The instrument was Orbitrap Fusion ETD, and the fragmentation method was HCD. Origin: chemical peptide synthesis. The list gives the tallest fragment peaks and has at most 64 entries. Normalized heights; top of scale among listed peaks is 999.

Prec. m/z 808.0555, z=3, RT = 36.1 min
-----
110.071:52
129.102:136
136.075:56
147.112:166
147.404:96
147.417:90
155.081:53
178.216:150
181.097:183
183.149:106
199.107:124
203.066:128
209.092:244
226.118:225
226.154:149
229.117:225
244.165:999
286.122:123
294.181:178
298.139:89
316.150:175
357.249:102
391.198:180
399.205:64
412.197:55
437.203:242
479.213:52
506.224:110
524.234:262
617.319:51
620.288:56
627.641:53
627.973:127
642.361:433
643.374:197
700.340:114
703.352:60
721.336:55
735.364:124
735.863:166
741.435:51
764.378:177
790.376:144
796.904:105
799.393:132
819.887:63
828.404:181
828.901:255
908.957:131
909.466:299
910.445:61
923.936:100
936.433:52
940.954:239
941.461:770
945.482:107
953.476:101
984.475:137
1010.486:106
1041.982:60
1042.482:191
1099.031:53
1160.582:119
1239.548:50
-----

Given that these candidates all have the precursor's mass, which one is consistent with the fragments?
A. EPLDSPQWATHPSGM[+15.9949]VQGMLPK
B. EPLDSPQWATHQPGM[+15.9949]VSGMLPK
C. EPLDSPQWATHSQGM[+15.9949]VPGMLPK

Choose C, EPLDSPQWATHSQGM[+15.9949]VPGMLPK. Matched b and y ions stand at 9 for A, 9 for B and 12 for C.

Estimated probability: 0.99
Annotation:
immonium H: 110.071
y1-H2O: 129.102
y1: 147.112
a2: 199.107
b2-H2O: 209.092
y2-H2O: 226.154
y2: 244.165
int. PGM: 286.122
int. LDS-H2O: 298.139
int. LDS: 316.150
y3: 357.249
int. PGML: 399.205
int. PQW: 412.197
b4-H2O: 437.203
b5-H2O: 524.234
y6: 642.361
y6 isotope: 643.374
int. PQWATH: 721.336
y14++: 735.364
y14++ isotope: 735.863
y7: 741.435
y15-NH3++: 819.887
y15++: 828.404
y15++ isotope: 828.901
y17-CH4SO++: 908.957
y17++: 940.954
y9: 945.482
y18++: 984.475
y19++: 1041.982
y11: 1160.582